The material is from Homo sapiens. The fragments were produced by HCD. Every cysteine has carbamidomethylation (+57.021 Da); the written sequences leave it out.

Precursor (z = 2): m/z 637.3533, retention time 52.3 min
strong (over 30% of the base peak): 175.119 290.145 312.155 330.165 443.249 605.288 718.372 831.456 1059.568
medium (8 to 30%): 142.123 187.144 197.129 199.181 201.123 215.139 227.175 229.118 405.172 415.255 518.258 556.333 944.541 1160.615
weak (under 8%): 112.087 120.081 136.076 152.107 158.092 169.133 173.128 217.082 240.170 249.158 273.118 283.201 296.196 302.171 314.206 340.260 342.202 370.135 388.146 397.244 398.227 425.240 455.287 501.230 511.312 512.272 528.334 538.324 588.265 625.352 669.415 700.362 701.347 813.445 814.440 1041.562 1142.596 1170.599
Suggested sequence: ITDILLSLDDR
How sure: firm, 99%
Not ruled out: none in contention
PTMs: none; Formula: C55H96N14O20; Theoretical neutral mass: 1272.6925 Da; Precursor error: -0.4 ppm; Cleavages seen: 10 of 10; Protein's organism: Homo sapiens; Stretches of unproven order: none
Annotation:
- y1 +R, 175.119
- y2 +D, 290.145
- y3 +D, 405.172
- y4 +L, 518.258
- y5 +S, 605.288
- y6 +L, 718.372
- y7 +L, 831.456
- y8 +I, 944.541
- y9 +D, 1059.568
- y10 +T, 1160.615
- b2 +IT, 215.139
- b3 +D, 330.165
- b4 +I, 443.249
- b5 +L, 556.333
- b6 +L, 669.415
- y1-NH3, 158.092
- y2-NH3, 273.118
- y3-NH3, 388.146
- y4-NH3, 501.230
- y5-NH3, 588.265
- y6-H2O, 700.362
- y6-NH3, 701.347
- y7-H2O, 813.445
- y9-H2O, 1041.562
- y10-H2O, 1142.596
- b2-H2O, 197.129
- b3-H2O, 312.155
- b4-H2O, 425.240
- b5-H2O, 538.324
- a2, 187.144
- a3, 302.171
- a4, 415.255
- a5, 528.334
- int LS-CO, 173.128
- int IL-CO, 199.181
- int LS, 201.123
- int TD, 217.082
- int IL, 227.175
- int DI, 229.118
- int LLS-H2O, 296.196
- int LLS, 314.206
- int ILL, 340.260
- int DIL, 342.202
- int DILL, 455.287
- immonium R-NH3, 112.087